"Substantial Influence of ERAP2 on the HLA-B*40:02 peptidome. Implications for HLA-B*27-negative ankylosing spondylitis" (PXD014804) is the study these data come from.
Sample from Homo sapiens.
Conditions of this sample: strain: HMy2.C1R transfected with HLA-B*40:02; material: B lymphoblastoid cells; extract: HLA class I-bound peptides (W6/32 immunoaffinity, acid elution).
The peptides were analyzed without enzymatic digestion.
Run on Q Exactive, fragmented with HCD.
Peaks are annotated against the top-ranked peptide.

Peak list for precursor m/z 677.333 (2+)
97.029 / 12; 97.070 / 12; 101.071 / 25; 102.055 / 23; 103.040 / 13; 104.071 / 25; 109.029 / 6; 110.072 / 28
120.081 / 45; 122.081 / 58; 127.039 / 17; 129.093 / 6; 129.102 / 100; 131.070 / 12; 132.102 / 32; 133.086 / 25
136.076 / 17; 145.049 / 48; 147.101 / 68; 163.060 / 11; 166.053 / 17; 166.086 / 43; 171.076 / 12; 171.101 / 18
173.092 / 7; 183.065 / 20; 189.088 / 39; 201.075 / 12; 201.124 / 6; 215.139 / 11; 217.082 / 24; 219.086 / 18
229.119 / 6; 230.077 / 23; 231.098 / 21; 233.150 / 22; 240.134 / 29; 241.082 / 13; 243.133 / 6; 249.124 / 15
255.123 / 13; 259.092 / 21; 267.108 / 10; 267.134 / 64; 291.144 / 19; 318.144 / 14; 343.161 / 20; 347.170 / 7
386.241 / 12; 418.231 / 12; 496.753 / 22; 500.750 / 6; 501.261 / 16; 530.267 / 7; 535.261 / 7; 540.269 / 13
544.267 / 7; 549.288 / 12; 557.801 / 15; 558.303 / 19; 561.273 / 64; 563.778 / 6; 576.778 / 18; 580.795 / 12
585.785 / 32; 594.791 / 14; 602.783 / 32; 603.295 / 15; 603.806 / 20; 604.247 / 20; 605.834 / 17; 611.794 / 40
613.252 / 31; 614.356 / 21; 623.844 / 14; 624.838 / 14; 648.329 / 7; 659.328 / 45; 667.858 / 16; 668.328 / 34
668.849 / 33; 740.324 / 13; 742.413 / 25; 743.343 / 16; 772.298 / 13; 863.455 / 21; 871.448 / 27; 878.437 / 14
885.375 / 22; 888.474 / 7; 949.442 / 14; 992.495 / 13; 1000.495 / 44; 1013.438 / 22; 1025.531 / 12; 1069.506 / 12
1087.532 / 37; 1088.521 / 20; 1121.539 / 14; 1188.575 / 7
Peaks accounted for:
- y2, 267.134
- immonium F, 120.081
- b8, 1000.495
- y1, 166.086
- b9, 1087.532
- parent-H2O++, 668.328
- b10-H2O++, 585.785
- b2-H2O, 240.134
- b7, 871.448
- b6, 742.413
- immonium Q, 101.071
- immonium E, 102.055
- b5, 614.356
- b4, 501.261
- y2-H2O, 249.124
- b10++, 594.791
- b9-H2O, 1069.506
- b3, 386.241
- b9-H2O++, 535.261
- b10, 1188.575
- b9++, 544.267
- b8++, 500.750
Candidate peptides:
#1 KEKDIQEESTF, probability 99%
PTMs: none | Molecular formula: C58H92N14O23 | Calculated mass: 1352.6460 Da | Cleavages seen: 8 of 10 | Taxon: Homo sapiens | Measured neutral mass: 1352.651 Da | Residues the ladder does not order: K1-K3